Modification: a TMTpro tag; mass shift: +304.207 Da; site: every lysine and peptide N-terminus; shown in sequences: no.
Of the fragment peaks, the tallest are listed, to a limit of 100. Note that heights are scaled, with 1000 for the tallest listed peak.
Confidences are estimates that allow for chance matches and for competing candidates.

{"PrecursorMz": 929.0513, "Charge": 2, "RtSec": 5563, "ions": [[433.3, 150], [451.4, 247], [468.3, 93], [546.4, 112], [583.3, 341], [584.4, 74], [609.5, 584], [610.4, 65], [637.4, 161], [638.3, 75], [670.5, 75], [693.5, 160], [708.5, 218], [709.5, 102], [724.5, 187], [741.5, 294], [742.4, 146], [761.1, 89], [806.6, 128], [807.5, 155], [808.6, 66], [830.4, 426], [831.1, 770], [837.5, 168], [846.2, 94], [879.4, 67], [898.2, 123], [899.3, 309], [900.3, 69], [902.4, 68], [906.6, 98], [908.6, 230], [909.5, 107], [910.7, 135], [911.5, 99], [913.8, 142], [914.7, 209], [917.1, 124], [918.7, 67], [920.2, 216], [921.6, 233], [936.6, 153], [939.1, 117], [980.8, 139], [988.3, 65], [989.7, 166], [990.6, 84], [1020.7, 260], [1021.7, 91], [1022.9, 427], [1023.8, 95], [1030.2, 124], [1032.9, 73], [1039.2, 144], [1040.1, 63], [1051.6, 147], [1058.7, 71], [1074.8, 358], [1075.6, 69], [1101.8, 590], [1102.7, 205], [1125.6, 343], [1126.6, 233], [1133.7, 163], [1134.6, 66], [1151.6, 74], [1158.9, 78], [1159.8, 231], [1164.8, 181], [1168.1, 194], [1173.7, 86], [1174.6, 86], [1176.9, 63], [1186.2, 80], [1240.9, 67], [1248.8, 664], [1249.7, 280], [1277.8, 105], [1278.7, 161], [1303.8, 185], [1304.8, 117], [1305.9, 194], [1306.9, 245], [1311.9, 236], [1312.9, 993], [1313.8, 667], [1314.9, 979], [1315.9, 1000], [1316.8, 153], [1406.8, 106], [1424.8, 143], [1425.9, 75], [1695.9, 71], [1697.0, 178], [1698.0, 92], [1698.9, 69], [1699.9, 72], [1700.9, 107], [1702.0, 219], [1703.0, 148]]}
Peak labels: 433.3 = b1, 451.4 = y1, 546.4 = b2, 583.3 = y8 2+, 609.5 = y3, 610.4 = y3 isotope, 693.5 = b3, 724.5 = y4, 806.6 = b4, 837.5 = y5, 918.7 = y6-H2O, 920.2 = precursor-H2O 2+, 921.6 = b5, 936.6 = y6, 1020.7 = b6, 1021.7 = b6 isotope, 1051.6 = y7, 1133.7 = b7, 1134.6 = b7 isotope, 1164.8 = y8, 1248.8 = b8, 1249.7 = b8 isotope, 1277.8 = a9, 1305.9 = b9, 1311.9 = y9, 1406.8 = b10, 1424.8 = y10, 1425.9 = y10 isotope
Proposed sequence: QLFLDVLDGTK (confidence 99%)
Mods: only the fixed ones | Calculated monoisotopic mass: 1856.0904 Da | Explained intensity: 28% | Backbone bonds with an ion: 10 of 10 | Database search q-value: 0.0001 | Precursor neutral mass: 1856.088 Da | Order not shown by the fragments: none

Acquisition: The sample analysed here came from Homo sapiens. Experimental condition: strain: HEK293T; material: cultured cells; extract: AHA-labelled newly synthesized proteins, streptavidin enrichment. The peptides come from proteins digested with trypsin. Mass spectrometer: Orbitrap Fusion Lumos. Fragmentation method: CID. The fragment scans are low resolution (about ±0.5 m/z).